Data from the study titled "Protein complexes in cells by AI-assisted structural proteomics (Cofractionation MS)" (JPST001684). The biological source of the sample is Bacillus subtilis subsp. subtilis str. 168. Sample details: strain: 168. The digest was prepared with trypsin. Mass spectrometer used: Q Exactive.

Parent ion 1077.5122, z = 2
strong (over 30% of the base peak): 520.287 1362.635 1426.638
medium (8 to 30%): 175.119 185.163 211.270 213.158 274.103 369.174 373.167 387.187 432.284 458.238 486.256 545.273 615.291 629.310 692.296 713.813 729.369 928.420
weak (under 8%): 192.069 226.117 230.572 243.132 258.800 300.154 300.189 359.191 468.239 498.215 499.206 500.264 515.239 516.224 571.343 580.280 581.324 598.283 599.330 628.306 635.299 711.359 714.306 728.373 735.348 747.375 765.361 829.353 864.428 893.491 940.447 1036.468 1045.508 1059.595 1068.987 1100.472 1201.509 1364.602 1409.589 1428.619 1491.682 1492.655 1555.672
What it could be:
1. VLSGEIEPQTGDVHM[+15.9949]SPGER | firm, 99%
Modified residues: oxidation on M15
Elemental formula: C89H144N26O34S
Theoretical neutral mass: 2153.0059 Da
Bond coverage: 13 of 19
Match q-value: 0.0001
Protein match: Uncharacterized ABC transporter ATP-binding protein YkpA (ykpA, O31716)
Location: 46-65
Measured neutral mass: 2153.010 Da
Order not shown by the fragments: V1-L2, G4-E5, P8-Q9, G11-D12, P17-E19
Annotated peaks:
* 175.119 = y1
* 458.238 = y4
* 545.273 = y5
* 692.296 = y6
* 829.353 = y7
* 928.420 = y8
* 1100.472 = y10
* 1201.509 = y11
* 1426.638 = y13
* 713.813 = y13^2
* 1555.672 = y14
* 213.158 = b2
* 300.189 = b3
* 486.256 = b5
* 599.330 = b6
* 728.373 = b7
* 765.361 = y7-64
* 864.428 = y8-64
* 1036.468 = y10-64
* 1362.635 = y13-64
* 1409.589 = y13-17
* 468.239 = b5-18
* 581.324 = b6-18
* 185.163 = a2
* 571.343 = a6
* 1045.508 = prec-64^2
* 1068.987 = prec-17^2
* 274.103 = internal-SGE
* 300.154 = internal-GEI
* 373.167 = internal-TGDV
* 387.187 = internal-LSGE